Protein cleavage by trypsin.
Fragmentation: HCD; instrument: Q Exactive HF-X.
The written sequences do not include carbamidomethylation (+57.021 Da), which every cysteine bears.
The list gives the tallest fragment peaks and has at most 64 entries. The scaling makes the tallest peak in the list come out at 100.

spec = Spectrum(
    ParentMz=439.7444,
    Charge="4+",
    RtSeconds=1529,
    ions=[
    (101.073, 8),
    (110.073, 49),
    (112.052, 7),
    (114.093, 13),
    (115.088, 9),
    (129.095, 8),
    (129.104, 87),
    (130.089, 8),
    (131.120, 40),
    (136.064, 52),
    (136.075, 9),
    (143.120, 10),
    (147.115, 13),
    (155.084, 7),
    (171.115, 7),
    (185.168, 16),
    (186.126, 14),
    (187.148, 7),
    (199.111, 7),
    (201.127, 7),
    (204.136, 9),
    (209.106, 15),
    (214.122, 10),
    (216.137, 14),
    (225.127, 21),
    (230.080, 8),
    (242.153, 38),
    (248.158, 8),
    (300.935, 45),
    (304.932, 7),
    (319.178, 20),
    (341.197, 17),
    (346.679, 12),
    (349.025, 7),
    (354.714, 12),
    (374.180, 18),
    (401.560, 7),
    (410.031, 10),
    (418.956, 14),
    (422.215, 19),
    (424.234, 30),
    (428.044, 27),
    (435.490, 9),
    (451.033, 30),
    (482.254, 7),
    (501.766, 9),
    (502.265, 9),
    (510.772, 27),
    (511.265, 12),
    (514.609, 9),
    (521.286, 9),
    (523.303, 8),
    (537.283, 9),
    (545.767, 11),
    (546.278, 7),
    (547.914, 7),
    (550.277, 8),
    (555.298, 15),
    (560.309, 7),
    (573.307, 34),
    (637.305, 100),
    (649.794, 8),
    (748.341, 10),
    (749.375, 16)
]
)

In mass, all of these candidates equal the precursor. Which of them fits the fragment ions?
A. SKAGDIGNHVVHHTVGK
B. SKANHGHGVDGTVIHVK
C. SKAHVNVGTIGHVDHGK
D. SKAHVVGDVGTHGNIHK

Answer: C

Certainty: confident, 99%
Labelled peaks: 129.104 is y1-H2O | 110.073 is immonium H | 424.234 is b4 | 510.772 is y10++ | 319.178 is b6++ | 341.197 is y3 | 749.375 is y7 | 555.298 is y5 | 186.126 is y2-H2O | 216.137 is b2 | 147.115 is y1 | 346.679 is y6++ | 537.283 is b16+++ | 502.265 is y10-NH3++ | 204.136 is y2 | 501.766 is y10-H2O++ | 435.490 is prec-NH3++++ | 130.089 is y1-NH3 | 523.303 is b5 | 560.309 is y11++ | 482.254 is y9++ | 199.111 is b2-NH3